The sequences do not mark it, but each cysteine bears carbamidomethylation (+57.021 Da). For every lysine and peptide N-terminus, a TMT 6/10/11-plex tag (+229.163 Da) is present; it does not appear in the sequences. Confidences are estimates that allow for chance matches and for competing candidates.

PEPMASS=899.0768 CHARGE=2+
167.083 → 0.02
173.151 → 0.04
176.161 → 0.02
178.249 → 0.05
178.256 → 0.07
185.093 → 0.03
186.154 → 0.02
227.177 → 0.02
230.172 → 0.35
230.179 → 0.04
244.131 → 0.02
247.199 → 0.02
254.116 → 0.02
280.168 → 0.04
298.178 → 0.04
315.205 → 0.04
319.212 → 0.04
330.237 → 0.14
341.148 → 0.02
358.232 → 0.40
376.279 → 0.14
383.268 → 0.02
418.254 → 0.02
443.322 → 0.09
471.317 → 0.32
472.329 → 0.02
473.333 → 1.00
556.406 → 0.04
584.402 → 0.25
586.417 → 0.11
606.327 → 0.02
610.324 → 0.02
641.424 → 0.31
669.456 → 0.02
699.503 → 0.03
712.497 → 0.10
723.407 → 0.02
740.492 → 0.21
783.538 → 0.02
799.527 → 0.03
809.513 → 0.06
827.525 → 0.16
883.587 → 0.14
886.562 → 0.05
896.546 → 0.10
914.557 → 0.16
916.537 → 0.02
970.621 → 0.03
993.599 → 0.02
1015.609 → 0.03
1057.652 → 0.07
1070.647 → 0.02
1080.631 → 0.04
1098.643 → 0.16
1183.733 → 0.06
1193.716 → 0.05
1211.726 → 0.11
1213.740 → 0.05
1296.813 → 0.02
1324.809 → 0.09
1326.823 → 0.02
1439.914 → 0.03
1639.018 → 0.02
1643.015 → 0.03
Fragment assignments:
167.083: internal SP-18
185.093: internal SP
227.177: internal LL
230.172: intact tag
244.131: internal GVS
280.168: internal PSL-18
298.178: internal PSL
330.237: a1
358.232: b1
376.279: y1
383.268: internal LLGV
443.322: a2
471.317: b2
473.333: y2
556.406: a3
584.402: b3
586.417: y3
641.424: b4
699.503: y4
712.497: a5
740.492: b5
799.527: a6
809.513: b6-18
827.525: b6
883.587: y6
886.562: a7
896.546: b7-18
914.557: b7
970.621: y7
993.599: b8-18
1057.652: y8
1070.647: a9
1080.631: b9-18
1098.643: b9
1183.733: a10
1193.716: b10-18
1211.726: b10
1213.740: y10
1296.813: a11
1324.809: b11
1326.823: y11
1439.914: y12
Putative IDs: {"QLLGVSSPSLLPK": "99%"}
Modifications: only the fixed ones | Formula: C77[13C]8H147N17[15N]2O22 | Error: +11.9 ppm | Backbone bonds with an ion: 11 of 12 | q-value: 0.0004 | Protein match: Anthranilate phosphoribosyltransferase (trpD, B8FVH5) | Position in protein: 192-204 | Taxon: Desulfitobacterium hafniense | Peptide ends: one end was not made by the enzyme | Order not shown by the fragments: P8-S9

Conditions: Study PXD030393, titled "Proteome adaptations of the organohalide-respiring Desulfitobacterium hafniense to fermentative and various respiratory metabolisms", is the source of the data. Sampled organism(s): Desulfitobacterium hafniense DCB-2. Experimental condition: strain: DCB-2; material: cells; extract: OFF-Gel peptide fraction; fraction: 12. The enzyme used for digestion was trypsin. Precursors were fragmented using HCD; instrument: Orbitrap Fusion Lumos.